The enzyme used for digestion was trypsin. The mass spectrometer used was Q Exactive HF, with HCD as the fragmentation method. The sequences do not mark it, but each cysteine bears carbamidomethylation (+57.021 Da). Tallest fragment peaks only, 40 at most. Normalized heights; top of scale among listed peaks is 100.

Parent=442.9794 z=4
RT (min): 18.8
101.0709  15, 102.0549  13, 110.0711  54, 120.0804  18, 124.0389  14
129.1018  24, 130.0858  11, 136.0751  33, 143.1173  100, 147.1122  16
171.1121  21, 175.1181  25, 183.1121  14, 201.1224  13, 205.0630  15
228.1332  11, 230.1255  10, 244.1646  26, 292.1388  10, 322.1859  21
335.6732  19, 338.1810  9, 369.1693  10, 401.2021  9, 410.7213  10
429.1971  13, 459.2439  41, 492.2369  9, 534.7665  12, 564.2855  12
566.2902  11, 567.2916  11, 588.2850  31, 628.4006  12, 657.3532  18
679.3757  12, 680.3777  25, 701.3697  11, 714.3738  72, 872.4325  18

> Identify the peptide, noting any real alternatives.
PGHHLQVQGNIEHFR - high

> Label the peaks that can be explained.
110.0711 is immonium H; 459.2439 is y3; 588.2850 is y4; 175.1181 is y1; 322.1859 is y2; 335.6732 is b6^2; 120.0804 is immonium F; 872.4325 is y7; 101.0709 is immonium Q; 102.0549 is immonium E; 429.1971 is b4; 534.7665 is b10^2; 701.3697 is y5; 292.1388 is b3; 230.1255 is y3^2; 492.2369 is y8-NH3^2; 401.2021 is a4

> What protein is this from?
Uncharacterized protein LOC116296574 isoform X1 (LOC116296574, A0A6P8HYU6, Actinia tenebrosa), residues 581 to 595.

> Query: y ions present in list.
y1, y2, y3, y4, y5 and y7.